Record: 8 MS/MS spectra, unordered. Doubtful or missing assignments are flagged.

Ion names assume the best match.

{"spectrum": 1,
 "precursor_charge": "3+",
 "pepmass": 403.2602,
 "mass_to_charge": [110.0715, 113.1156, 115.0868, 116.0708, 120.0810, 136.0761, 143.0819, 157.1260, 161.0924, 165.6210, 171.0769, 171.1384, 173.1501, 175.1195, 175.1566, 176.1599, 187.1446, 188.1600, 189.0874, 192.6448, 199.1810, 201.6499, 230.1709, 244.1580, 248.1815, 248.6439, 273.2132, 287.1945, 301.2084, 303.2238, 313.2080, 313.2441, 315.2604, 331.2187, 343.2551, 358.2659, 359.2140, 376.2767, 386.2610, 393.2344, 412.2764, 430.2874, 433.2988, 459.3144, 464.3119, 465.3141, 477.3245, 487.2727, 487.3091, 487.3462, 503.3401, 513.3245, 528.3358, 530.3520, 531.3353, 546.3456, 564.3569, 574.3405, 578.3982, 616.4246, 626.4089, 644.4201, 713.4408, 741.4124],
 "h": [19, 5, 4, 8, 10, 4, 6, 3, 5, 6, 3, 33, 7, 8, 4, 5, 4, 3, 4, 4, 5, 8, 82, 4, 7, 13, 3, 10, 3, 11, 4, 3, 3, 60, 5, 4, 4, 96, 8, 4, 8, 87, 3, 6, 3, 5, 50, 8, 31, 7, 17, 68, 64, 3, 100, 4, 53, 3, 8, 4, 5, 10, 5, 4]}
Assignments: {"y1": 376.2767, "y2": 477.3245, "y3": 564.3569, "b1": 331.2187, "b2": 430.2874, "b3": 531.3353, "b4": 644.4201, "y1-18": 358.2659, "y2-18": 459.3144, "y3-18": 546.3456, "b2-18": 412.2764, "b3-18": 513.3245, "b4-18": 626.4089, "b5-18": 713.4408, "a1": 303.2238, "a3": 503.3401, "a4": 616.4246, "int. ST-28": 161.0924, "int. ST-18": 171.0769, "int. ST": 189.0874, "intact tag": 230.1709}
Rank 1: (tmt)-TVTLSTK(tmt)
Estimated probability: 0.98
Lower-ranked matches: none close
Precursor mass error: -0.1 ppm; Intensity explained: 66%; Bonds covered: 6 of 6

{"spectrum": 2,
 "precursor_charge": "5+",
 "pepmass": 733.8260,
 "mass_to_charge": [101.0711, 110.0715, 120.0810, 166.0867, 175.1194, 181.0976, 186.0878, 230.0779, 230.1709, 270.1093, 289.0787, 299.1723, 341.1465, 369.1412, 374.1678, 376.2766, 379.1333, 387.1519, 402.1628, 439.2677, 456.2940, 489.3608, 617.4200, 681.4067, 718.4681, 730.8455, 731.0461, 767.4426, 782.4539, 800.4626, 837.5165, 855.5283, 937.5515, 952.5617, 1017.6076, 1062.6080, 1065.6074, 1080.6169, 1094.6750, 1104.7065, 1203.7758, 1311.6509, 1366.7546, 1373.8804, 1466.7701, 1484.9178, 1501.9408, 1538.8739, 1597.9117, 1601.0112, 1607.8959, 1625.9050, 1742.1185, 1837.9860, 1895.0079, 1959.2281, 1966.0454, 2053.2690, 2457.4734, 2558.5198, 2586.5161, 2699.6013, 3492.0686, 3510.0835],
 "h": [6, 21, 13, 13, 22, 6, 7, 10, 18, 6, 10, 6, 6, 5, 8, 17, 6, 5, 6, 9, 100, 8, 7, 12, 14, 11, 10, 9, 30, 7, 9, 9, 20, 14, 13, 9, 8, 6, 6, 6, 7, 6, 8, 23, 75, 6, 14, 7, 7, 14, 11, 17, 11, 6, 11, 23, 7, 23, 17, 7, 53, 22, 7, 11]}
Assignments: {"y1": 376.2766, "y5": 1104.7065, "y6": 1203.7758, "y8": 1373.8804, "y9": 1501.9408, "y10": 1601.0112, "b6": 1094.6750, "b12": 1538.8739, "b13": 1625.9050, "b15": 1837.9860, "b16": 1895.0079, "b17": 1966.0454, "y9-17": 1484.9178, "b13-18": 1607.8959, "a13": 1597.9117, "imm. Q": 101.0711, "imm. H": 110.0715, "intact tag": 230.1709}
Rank 1: (tmt)-K(tmt)ALHEGVGSGSGSPDGAVVQGLVEK(tmt)LEK(tmt)
Estimated probability: 0.90
Lower-ranked matches: none close
Precursor mass error: -0.9 ppm; Intensity explained: 23%; Bonds covered: 12 of 27

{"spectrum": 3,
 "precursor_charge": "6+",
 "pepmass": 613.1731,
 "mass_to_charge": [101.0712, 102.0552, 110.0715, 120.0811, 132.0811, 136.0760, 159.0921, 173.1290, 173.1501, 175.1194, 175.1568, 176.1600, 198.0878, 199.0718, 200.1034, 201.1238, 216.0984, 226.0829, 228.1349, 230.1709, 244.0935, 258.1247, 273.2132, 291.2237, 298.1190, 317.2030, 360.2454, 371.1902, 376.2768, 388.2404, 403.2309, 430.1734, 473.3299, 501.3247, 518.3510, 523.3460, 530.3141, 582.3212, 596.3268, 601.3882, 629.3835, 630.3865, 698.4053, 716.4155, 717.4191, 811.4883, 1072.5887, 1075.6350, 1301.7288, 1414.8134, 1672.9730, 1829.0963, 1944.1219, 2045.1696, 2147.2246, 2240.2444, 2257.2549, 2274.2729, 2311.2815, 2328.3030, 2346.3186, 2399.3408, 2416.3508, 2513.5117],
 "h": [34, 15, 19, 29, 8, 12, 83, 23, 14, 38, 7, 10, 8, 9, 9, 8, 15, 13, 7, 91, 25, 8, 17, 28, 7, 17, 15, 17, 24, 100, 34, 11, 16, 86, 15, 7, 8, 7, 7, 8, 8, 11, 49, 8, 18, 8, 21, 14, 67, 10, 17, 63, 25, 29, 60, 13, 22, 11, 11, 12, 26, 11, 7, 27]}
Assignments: {"y1": 175.1194, "y3": 403.2309, "y7": 1075.6350, "y9": 1301.7288, "y10": 1414.8134, "y12": 1829.0963, "y13": 1944.1219, "y14": 2045.1696, "y16": 2274.2729, "y18": 2416.3508, "b1": 317.2030, "b2": 388.2404, "b3": 501.3247, "b4": 629.3835, "b5": 716.4155, "b8": 1072.5887, "y16-17": 2257.2549, "y17-17": 2328.3030, "y18-17": 2399.3408, "b5-18": 698.4053, "b6-18": 811.4883, "a2": 360.2454, "a3": 473.3299, "a4": 601.3882, "int. SI-28": 173.1290, "int. QS-18": 198.0878, "int. AQ": 200.1034, "int. SI": 201.1238, "int. QS": 216.0984, "int. NE-18": 226.0829, "int. IN": 228.1349, "int. NE": 244.0935, "int. WA": 258.1247, "int. NEW": 430.1734, "int. DGK(tmt)": 530.3141, "imm. Q": 101.0712, "imm. E": 102.0552, "imm. W": 159.0921, "intact tag": 230.1709}
Rank 1: (tmt)-SALQSINEWAAQTTDGK(tmt)LPEVTK(tmt)DVER
Estimated probability: 0.99
Lower-ranked matches: none close
Precursor mass error: +0.5 ppm; Intensity explained: 71%; Bonds covered: 16 of 26

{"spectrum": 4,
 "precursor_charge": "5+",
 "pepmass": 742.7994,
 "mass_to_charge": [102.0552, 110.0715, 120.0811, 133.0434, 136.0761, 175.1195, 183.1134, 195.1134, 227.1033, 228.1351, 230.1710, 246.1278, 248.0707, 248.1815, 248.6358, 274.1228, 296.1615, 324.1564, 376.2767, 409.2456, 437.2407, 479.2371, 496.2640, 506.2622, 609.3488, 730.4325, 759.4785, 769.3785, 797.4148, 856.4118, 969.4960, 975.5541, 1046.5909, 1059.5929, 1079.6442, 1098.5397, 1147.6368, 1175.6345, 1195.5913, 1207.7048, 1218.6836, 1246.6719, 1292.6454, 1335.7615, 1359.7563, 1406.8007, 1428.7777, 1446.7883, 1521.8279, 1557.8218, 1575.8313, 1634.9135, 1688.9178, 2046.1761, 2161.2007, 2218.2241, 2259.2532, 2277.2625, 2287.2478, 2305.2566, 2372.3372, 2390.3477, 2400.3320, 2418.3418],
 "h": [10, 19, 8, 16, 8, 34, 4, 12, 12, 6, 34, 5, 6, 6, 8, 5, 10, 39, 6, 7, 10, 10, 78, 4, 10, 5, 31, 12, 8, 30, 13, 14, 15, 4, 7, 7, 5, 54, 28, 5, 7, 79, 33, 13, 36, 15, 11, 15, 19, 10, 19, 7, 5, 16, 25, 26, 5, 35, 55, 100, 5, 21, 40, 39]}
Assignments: {"y1": 175.1195, "y4": 496.2640, "y4^2+": 248.6358, "y5": 609.3488, "y6": 769.3785, "y7": 856.4118, "y8": 969.4960, "y9": 1098.5397, "y10": 1195.5913, "y11": 1292.6454, "b3": 759.4785, "b5": 975.5541, "b6": 1046.5909, "b7": 1175.6345, "b8": 1246.6719, "b9": 1359.7563, "b10": 1446.7883, "b11": 1575.8313, "b12": 1688.9178, "b13": 2046.1761, "b14": 2161.2007, "b15": 2218.2241, "b16": 2305.2566, "b17": 2418.3418, "y4-17": 479.2371, "b10-18": 1428.7777, "b11-18": 1557.8218, "b16-18": 2287.2478, "b17-18": 2400.3320, "a7": 1147.6368, "a8": 1218.6836, "a16": 2277.2625, "a17": 2390.3477, "int. PP": 195.1134, "int. PE": 227.1033, "int. C(cam)I-28": 246.1278, "int. SC(cam)": 248.0707, "int. C(cam)I": 274.1228, "int. PPE": 324.1564, "int. LPPE": 437.2407, "imm. E": 102.0552, "imm. H": 110.0715, "imm. C(cam)": 133.0434, "intact tag": 230.1710}
Rank 1: (tmt)-K(tmt)GDSEAEALSEIK(tmt)DGSLPPELSC(cam)IPSHR
Estimated probability: 0.99
Lower-ranked matches: none close
Precursor mass error: +0.1 ppm; Intensity explained: 88%; Bonds covered: 22 of 27

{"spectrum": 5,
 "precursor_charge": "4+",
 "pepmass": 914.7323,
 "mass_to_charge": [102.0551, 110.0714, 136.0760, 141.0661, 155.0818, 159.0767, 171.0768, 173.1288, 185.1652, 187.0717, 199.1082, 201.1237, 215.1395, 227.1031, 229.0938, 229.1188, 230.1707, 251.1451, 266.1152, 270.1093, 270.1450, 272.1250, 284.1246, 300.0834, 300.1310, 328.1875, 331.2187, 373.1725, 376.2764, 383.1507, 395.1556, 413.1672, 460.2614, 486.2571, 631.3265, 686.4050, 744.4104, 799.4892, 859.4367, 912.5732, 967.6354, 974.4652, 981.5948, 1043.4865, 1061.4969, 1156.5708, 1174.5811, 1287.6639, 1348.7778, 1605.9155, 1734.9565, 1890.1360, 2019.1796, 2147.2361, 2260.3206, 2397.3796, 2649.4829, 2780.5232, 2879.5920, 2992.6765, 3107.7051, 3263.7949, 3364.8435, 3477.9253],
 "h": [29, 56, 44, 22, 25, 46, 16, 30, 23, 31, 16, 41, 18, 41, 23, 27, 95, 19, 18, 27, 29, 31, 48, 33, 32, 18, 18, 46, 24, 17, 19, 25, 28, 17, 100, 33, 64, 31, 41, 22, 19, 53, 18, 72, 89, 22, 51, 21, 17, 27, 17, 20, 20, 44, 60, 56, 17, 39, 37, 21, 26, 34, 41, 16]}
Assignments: {"y11": 1348.7778, "y14": 1605.9155, "y15": 1734.9565, "b4": 686.4050, "b5": 799.4892, "b6": 912.5732, "b7-18": 981.5948, "imm. E": 102.0551, "imm. Y": 136.0760, "intact tag": 230.1707}
Rank 1: (tmt)-QQSLILSYAEDETDVEGTVNGVTLTSSGK(tmt)R
Estimated probability: 0.60
Lower-ranked matches: none close

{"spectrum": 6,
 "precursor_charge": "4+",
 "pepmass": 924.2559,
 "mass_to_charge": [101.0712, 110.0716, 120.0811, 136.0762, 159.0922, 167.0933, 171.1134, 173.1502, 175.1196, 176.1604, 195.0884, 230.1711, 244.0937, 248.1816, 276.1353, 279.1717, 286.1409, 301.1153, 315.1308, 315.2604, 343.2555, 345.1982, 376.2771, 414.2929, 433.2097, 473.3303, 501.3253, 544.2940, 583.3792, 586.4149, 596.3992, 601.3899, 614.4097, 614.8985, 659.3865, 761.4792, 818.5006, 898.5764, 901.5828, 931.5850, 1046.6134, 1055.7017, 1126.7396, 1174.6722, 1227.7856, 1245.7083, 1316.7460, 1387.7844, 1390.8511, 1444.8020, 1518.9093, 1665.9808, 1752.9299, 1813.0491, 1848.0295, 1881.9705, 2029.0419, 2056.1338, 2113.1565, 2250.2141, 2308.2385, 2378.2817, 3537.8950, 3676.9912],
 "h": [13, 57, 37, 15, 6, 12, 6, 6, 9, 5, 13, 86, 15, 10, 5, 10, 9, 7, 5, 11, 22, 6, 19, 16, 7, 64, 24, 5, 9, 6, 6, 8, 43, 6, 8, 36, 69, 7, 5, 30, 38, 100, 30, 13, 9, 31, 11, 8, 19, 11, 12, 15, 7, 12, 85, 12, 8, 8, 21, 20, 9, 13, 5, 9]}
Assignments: {"y1": 376.2771, "y2": 473.3303, "y3": 601.3899, "y5": 1055.7017, "y6": 1126.7396, "y7": 1227.7856, "y8": 1390.8511, "y9": 1518.9093, "y10": 1665.9808, "y11": 1813.0491, "y13": 2056.1338, "y14": 2113.1565, "y15": 2250.2141, "y17": 2378.2817, "b1": 343.2555, "b2": 414.2929, "b3": 501.3253, "b4": 614.4097, "b5": 761.4792, "b6": 818.5006, "b7": 931.5850, "b8": 1046.6134, "b9": 1174.6722, "b10": 1245.7083, "b11": 1316.7460, "b12": 1387.7844, "b13": 1444.8020, "b16": 1752.9299, "b17": 1881.9705, "b18": 2029.0419, "y3-18": 583.3792, "b4-18": 596.3992, "a1": 315.2604, "a4": 586.4149, "int. GH-28": 167.0933, "int. GL": 171.1134, "int. GH": 195.0884, "int. DQ": 244.0937, "int. FQ": 276.1353, "int. GLD": 286.1409, "int. GNE": 301.1153, "int. DQA": 315.1308, "int. FGLD": 433.2097, "imm. Q": 101.0712, "imm. H": 110.0716, "imm. F": 120.0811, "imm. Y": 136.0762, "intact tag": 230.1711}
Rank 1: (tmt)-LASLFGLDQAAAGHGNEFFQYTAPK(tmt)QPK(tmt)
Estimated probability: 0.99
Lower-ranked matches: none close
Precursor mass error: +0.6 ppm; Intensity explained: 85%; Bonds covered: 26 of 27

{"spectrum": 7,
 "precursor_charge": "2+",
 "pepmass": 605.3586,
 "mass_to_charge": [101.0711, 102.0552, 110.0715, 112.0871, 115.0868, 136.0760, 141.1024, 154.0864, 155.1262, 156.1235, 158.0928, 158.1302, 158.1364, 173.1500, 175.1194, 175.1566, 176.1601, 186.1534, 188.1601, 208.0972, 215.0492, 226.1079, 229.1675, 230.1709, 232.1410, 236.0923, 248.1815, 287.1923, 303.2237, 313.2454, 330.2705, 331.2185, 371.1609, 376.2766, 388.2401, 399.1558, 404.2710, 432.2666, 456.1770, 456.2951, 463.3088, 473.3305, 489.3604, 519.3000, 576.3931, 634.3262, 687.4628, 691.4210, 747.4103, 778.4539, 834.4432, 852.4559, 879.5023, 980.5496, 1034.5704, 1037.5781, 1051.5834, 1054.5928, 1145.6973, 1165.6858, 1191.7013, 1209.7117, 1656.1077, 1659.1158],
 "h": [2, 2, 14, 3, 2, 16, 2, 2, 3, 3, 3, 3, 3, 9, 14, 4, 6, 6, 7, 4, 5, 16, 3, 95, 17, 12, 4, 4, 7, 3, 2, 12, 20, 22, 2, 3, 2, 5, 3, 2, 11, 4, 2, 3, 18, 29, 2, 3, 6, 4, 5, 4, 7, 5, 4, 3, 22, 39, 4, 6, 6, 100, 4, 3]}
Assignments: {"y1": 376.2766, "y2": 463.3088, "y3": 576.3931, "y4": 691.4210, "y5": 778.4539, "y6": 879.5023, "b1": 331.2185, "b2": 432.2666, "b3": 519.3000, "b4": 634.3262, "b5": 747.4103, "b6": 834.4432, "a1": 303.2237, "a2": 404.2710, "parent": 1209.7117, "intact tag": 230.1709}
Rank 1: (tmt)-TTSDLSK(tmt)
Estimated probability: 0.99
Lower-ranked matches: none close
Precursor mass error: +0.7 ppm; Intensity explained: 51%; Bonds covered: 6 of 6

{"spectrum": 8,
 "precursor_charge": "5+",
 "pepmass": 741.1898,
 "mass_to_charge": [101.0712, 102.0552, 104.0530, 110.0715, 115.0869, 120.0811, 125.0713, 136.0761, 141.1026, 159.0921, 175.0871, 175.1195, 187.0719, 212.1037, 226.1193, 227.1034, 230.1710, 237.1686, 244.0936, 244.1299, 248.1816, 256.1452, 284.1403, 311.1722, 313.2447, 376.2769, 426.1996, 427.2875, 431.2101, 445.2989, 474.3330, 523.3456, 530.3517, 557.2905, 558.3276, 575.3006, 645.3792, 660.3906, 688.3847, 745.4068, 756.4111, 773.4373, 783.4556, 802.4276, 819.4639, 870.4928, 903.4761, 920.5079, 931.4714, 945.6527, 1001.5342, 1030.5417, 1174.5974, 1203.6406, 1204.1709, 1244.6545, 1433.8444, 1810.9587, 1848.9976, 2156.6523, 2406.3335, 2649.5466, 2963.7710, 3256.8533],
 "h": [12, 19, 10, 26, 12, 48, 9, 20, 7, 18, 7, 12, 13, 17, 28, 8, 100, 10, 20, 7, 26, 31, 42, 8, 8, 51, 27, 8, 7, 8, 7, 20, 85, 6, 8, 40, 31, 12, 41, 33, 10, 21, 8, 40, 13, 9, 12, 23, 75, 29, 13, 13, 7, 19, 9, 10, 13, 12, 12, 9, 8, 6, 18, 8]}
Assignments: {"y1": 376.2769, "y2^2+": 237.1686, "y3": 530.3517, "y4": 645.3792, "y5": 773.4373, "y6": 920.5079, "y8": 1203.6406, "b4": 575.3006, "b5": 688.3847, "b6": 745.4068, "b7": 802.4276, "b8": 931.4714, "b9": 1030.5417, "b11": 1174.5974, "b15": 1848.9976, "y5-17": 756.4111, "y6-17": 903.4761, "b4-18": 557.2905, "a5": 660.3906, "int. GE": 187.0719, "int. PN": 212.1037, "int. PQ": 226.1193, "int. QD": 244.0936, "int. VSG": 244.1299, "int. PW-28": 256.1452, "int. PW": 284.1403, "int. PNV": 311.1722, "int. PNVD": 426.1996, "int. SK(tmt)-18": 427.2875, "int. PWF": 431.2101, "int. SK(tmt)": 445.2989, "imm. Q": 101.0712, "imm. E": 102.0552, "imm. M": 104.0530, "imm. F": 120.0811, "imm. W": 159.0921, "intact tag": 230.1710}
Rank 1: (tmt)-SNSGLGGEVSGVMSK(tmt)PNVDPQPWFQDGPK(tmt)
Estimated probability: 0.99
Lower-ranked matches: none close
Precursor mass error: -0.0 ppm; Intensity explained: 74%; Bonds covered: 15 of 28

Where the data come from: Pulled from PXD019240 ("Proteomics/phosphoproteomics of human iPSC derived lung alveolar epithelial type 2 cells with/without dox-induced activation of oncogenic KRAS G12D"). Origin (species): Homo sapiens. Digestion: trypsin. Mass spectrometer used: Q Exactive HF-X. Fragments with a clear isotope pattern were recalculated as singly charged ions.